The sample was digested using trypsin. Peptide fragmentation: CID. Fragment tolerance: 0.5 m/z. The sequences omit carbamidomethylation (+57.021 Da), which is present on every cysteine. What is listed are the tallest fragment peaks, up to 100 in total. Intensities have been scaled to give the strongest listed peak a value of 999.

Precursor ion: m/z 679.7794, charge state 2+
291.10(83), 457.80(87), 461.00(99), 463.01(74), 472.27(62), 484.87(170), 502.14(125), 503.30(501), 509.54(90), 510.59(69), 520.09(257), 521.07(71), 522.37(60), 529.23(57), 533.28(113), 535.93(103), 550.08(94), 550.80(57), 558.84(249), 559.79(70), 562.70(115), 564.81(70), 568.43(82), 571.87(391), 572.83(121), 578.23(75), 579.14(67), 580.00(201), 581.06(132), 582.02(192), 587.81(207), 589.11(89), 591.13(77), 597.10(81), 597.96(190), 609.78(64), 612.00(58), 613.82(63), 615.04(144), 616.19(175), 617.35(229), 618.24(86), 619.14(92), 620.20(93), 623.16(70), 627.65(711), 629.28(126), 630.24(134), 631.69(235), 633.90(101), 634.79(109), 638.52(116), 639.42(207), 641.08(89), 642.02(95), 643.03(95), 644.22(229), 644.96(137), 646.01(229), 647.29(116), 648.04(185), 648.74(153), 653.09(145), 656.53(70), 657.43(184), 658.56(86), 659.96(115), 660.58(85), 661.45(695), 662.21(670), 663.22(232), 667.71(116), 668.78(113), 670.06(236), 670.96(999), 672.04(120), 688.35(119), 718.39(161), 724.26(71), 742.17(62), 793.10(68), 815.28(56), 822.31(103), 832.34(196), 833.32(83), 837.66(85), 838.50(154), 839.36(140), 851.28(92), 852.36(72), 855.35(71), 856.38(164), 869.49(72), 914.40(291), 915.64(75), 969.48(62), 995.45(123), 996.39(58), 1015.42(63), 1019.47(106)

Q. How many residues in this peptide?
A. Its length is 12 residues.

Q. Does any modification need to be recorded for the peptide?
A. Yes. Present: oxidation on M3.

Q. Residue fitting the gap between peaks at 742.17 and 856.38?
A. The separation is 114.21, consistent with asparagine (N) at residue mass 114.04.

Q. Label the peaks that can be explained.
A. 291.10 y3; 503.30 y5; 617.35 y6; 718.39 y7; 832.34 y8; 995.45 y9; 571.87 y10^2; 641.08 b5; 742.17 b6; 856.38 b7; 623.16 b5-H2O; 724.26 b6-H2O; 670.96 p-H2O^2; 618.24 y6 13C; 833.32 y8 13C; 996.39 y9 13C

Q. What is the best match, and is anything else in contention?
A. TDM(ox)YNTNPDGSK, 0.99

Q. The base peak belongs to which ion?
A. For m/z 670.96, the assignment is p-H2O^2: the whole peptide after loss of water.

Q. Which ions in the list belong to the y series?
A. y3, y5, y6, y7, y8, y9 and y10.

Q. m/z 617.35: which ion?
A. m/z 617.35 is y6: the last 6 residues (NPDGSK), charge 1+.

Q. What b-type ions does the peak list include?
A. b5, b6 and b7.